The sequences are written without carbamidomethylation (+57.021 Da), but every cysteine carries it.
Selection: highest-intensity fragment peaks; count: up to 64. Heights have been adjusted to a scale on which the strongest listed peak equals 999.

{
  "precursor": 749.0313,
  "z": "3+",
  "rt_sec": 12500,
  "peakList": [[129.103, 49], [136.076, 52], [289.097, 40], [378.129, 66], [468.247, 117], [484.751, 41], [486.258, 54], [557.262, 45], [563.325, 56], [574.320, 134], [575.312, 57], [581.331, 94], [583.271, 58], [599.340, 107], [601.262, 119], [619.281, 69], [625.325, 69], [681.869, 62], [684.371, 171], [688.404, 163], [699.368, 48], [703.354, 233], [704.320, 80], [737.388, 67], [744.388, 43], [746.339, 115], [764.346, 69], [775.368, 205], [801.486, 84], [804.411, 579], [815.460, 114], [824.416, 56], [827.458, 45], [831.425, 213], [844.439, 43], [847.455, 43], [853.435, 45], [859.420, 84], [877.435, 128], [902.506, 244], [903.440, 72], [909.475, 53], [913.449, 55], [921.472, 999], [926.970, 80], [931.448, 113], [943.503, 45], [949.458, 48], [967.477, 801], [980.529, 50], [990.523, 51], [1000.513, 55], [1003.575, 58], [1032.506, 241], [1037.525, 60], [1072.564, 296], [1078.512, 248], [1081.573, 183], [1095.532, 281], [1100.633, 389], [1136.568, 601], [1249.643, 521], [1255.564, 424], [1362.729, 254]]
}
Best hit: YDPSSLTLLCQYTEEQVAK (highly likely, 90%)
Monoisotopic mass: 2244.0620 Da | Protein match: Eukaryotic translation initiation factor 3 subunit K (BN1205_072805, A0A125YTI3) | Protein positions: 27-45 | Species: Toxoplasma gondii | Measured neutral mass: 2244.072 Da
Fragment assignments:
967.477  y8
804.411  y7
1255.564  y10
1095.532  y9
1078.512  y9-17
1032.506  y18-18(2+)
574.320  y5
877.435  b8
746.339  b7-18
599.340  internal-PSSLTL
859.420  b8-18
764.346  b7
619.281  y10-18(2+)
486.258  internal-PSSLT
136.076  imm Y
990.523  b9
129.103  y1-18
949.458  y8-18

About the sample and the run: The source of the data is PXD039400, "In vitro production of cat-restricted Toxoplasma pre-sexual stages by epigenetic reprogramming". The study's record names Homo sapiens and Toxoplasma gondii RH. Sample conditions: strain: RH AP2XII-1 mAID / AP2XI-2 mAID; material: infected human foreskin fibroblast cells; genotype: AP2XII-1 and AP2XI-2 conditional double knockdown (auxin-inducible degron); treatment: indole-3-acetic acid (AP2 depletion); time: 48 h; medium: DMEM with 10% fetal bovine serum. The peptides come from proteins digested with trypsin. The instrument in this experiment was Q Exactive HF.